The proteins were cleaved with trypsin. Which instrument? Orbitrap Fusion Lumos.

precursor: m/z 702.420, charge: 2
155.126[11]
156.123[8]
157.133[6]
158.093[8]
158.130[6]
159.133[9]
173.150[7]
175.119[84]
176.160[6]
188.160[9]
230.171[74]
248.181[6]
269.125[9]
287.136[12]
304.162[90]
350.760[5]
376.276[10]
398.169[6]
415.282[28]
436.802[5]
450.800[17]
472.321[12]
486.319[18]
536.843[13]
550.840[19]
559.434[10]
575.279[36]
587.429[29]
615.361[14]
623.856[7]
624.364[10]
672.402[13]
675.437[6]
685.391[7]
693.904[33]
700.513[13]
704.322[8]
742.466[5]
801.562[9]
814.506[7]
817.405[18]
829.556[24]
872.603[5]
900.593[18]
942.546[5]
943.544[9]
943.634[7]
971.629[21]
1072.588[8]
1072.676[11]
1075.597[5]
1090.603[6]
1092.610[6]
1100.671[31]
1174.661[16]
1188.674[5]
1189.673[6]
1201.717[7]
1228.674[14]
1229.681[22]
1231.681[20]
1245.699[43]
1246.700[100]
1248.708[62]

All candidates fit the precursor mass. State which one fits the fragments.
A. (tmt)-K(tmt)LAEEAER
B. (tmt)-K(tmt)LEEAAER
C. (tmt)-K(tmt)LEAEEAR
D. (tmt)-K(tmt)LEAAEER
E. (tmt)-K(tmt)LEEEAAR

Answer: D

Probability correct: 0.99
Fragment assignments: 158.093 y1-NH3; 175.119 y1; 230.171 cleaved tag; 287.136 y2-NH3; 304.162 y2; 450.800 b4++; 486.319 b5++; 550.840 b6++; 559.434 a1; 575.279 y5; 587.429 b1; 615.361 b7++; 693.904 precursor-NH3++; 700.513 b2; 704.322 y6; 801.562 a3; 817.405 y7; 829.556 b3; 872.603 a4; 900.593 b4; 943.634 a5; 971.629 b5; 1072.676 a6; 1100.671 b6